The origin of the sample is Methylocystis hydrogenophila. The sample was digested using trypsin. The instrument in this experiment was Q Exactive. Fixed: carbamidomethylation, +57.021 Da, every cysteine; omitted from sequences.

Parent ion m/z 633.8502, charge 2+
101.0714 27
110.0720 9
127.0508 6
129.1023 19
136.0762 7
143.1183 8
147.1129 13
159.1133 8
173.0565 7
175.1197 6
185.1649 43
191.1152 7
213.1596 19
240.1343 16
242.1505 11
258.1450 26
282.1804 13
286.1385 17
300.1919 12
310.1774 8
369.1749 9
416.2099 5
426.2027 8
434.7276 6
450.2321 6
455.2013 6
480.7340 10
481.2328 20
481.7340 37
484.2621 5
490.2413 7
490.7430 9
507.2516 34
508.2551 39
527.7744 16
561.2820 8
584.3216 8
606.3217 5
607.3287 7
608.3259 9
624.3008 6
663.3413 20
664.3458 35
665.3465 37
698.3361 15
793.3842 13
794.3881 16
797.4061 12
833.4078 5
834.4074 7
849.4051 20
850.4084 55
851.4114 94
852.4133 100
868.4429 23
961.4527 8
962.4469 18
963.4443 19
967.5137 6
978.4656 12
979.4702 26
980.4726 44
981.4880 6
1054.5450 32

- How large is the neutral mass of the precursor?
  The m/z less the proton mass (1.00728), all multiplied by 2, is 1265.686 Da.

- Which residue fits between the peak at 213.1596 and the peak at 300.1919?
  The spacing of 87.0323 matches serine (S), whose residue mass is 87.0320.

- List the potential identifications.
  VLSVAVHNHYK - 0.99

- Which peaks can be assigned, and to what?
  - Imm-H, 110.0720
- y1-H2O, 129.1023
- Imm-Y, 136.0762
- y1, 147.1129
- a2, 185.1649
- b2, 213.1596
- int. SVA-H2O, 240.1343
- int. SVA, 258.1450
- b3-H2O, 282.1804
- b3, 300.1919
- y2, 310.1774
- y7++, 434.7276
- y8++, 484.2621
- y9++, 527.7744
- y4, 561.2820
- y10++, 584.3216
- y5, 698.3361
- y6, 797.4061
- y7-NH3, 851.4114
- y7-NH3 iso1, 852.4133
- y7, 868.4429
- y8, 967.5137
- y9, 1054.5450

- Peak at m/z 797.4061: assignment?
  m/z 797.4061 is y6: the last 6 residues (VHNHYK), charge 1+.

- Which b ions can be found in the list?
  b2 and b3.

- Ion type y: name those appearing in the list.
  y1, y2, y4, y5, y6, y7, y8, y9 and y10.